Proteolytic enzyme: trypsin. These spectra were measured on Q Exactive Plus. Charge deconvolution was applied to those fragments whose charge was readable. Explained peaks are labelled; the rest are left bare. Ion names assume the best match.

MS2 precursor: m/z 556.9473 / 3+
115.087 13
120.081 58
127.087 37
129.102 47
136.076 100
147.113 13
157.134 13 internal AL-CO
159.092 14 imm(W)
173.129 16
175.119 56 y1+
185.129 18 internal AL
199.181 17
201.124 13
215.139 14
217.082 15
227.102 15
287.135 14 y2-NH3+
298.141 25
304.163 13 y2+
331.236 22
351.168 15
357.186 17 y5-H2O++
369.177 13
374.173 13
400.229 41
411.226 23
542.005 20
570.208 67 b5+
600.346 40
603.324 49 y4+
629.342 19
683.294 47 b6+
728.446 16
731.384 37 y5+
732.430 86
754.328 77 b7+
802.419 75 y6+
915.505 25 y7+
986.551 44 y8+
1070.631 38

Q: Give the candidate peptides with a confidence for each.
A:
- HC(+57.02)SNALALAQWLER [firm]

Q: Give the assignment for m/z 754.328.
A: m/z 754.328 is due to b7+, that is, the first 7 residues (HCSNALA), charge 1+.

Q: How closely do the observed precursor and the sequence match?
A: Taking 556.9473 as the calculated m/z, the error equals -0.1 ppm.

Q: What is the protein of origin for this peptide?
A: Cystathionine gamma-synthase (GNQ48_07915, A0A509J8D5), residues 266 to 279; the same sequence is also encoded elsewhere (other genes: 8).